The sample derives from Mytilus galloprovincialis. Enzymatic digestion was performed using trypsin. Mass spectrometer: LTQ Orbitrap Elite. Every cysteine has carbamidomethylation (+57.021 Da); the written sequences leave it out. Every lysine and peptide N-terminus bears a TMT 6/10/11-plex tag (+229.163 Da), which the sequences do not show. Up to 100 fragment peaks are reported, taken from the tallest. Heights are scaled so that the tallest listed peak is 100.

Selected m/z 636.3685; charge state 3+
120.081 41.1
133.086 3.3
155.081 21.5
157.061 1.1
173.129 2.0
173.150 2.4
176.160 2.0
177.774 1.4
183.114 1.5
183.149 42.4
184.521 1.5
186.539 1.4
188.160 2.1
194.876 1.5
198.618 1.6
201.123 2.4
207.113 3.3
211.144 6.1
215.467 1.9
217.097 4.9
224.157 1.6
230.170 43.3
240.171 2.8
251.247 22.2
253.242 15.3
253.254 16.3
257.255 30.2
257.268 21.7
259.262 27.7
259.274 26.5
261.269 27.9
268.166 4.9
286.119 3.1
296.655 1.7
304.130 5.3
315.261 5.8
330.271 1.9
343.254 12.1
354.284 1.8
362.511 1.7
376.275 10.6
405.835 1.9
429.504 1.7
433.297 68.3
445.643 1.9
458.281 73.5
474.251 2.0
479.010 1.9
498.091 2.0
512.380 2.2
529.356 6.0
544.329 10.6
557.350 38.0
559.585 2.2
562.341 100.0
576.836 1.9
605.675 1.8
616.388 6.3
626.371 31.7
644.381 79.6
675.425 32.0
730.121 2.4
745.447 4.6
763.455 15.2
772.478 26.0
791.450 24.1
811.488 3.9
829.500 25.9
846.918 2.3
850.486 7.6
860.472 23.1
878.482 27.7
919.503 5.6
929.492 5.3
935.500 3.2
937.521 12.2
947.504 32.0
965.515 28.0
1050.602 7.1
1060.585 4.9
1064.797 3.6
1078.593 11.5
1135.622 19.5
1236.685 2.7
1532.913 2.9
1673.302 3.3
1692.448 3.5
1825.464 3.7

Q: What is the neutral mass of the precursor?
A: Multiplying (m/z − 1.00728) by 3 gives a neutral mass of 1906.084 Da.

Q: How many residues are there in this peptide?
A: Peptide length = 14 residues.

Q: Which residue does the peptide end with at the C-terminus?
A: K (lysine).

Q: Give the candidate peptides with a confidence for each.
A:
- LDVSFSSLGPIEGK | confident

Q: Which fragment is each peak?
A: y3+ at 562.341 | b4+ at 644.381 | b2+ at 458.281 | y2+ at 433.297 | whole tag at 230.170 | int(PI-CO) at 183.149 | imm. F at 120.081 | b3+ at 557.350 | y4+ at 675.425 | b7-H2O+ at 947.504 | b4-H2O+ at 626.371 | b7+ at 965.515 | b6+ at 878.482 | y5+ at 772.478 | y6+ at 829.500 | b5+ at 791.450 | b6-H2O+ at 860.472 | int(GP) at 155.081 | b9+ at 1135.622 | a5+ at 763.455 | a7+ at 937.521 | b1+ at 343.254 | b8+ at 1078.593 | y3-H2O+ at 544.329 | y1+ at 376.275 | a6+ at 850.486 | a8+ at 1050.602 | a4+ at 616.388 | int(PI) at 211.144 | a3+ at 529.356 | a1+ at 315.261 | int(LGP) at 268.166 | b8-H2O+ at 1060.585 | y6-H2O+ at 811.488 | int(SL) at 201.123 | int(SL-CO) at 173.129 | int(SL-H2O) at 183.114

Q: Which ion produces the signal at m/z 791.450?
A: Assignment for m/z 791.450: b5+, i.e. the first 5 residues (LDVSF), charge 1+.

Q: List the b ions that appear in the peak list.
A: b1, b2, b3, b4, b5, b6, b7, b8 and b9.

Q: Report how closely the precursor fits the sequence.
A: Error +1.0 ppm vs. calculated m/z 636.3679.